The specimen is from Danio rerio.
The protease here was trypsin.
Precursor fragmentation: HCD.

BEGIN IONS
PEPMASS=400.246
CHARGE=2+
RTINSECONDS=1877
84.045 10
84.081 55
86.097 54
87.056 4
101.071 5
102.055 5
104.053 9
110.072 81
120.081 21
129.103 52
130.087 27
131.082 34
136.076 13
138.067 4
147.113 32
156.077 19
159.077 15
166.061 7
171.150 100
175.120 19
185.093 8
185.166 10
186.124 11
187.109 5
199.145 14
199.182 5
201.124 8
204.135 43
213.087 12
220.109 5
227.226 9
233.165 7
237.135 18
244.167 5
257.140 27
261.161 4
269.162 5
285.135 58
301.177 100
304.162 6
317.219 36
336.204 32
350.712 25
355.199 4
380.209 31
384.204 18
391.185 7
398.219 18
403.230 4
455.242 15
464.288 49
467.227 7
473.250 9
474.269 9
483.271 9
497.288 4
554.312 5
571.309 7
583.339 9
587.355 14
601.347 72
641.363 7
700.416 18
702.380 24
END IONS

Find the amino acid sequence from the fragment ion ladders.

Taking the precursor at m/z 400.246 with its charge of 2+, we get a neutral mass of 798.477 Da.

y series read C-terminus first; origin at water plus a proton (19.018):
y1 147.113: +128.095 = K
y2 204.135: +57.022 = G
y3 317.219: +113.084 = L/I
y4 464.288: +147.069 = F
y5 601.347: +137.059 = H
y6 700.416: +99.069 = V
Delta mass, final y ion to intact peptide (MH+): 99.07 = V

Starting from a proton (1.007), the b series reads from the N-terminus:
b2 199.145: +198.138 = a mass that would fit V + V
b3 336.204: +137.059 = H
b4 483.271: +147.067 = F
From the last b ion to the whole peptide (MH+ - H2O): 298.20 = a gap of unknown composition

This spectrum was matched to VVHFLGK, which has a computed mass of 798.475 Da. The ladders do not distinguish L from I.

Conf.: 99%
Identified fragments: {"a2": 171.15, "y5^2": 301.18, "H immonium": 110.07, "y5": 601.35, "internal HF": 285.14, "K-17 immonium": 84.08, "L/I immonium": 86.10, "y1-18": 129.10, "y4": 464.29, "y2": 204.14, "y3": 317.22, "b3": 336.20, "y1": 147.11, "internal HF-28": 257.14, "y1-17": 130.09, "y6^2": 350.71, "F immonium": 120.08, "y6": 700.42, "internal VHF": 384.20, "internal VH": 237.14, "internal HFL": 398.22, "internal HFLG": 455.24, "b2": 199.15, "y2-18": 186.12, "b4": 483.27, "internal FL-28": 233.17, "y2-17": 187.11, "internal VHFL": 497.29, "internal FL": 261.16}
Another precursor seems to contribute: PDLAVER, charge 2, m/z 400.22; its peaks: y1 175.12, b2 213.09, y2 304.16, y3 403.23, y4 474.27, y5 587.36, y6 702.38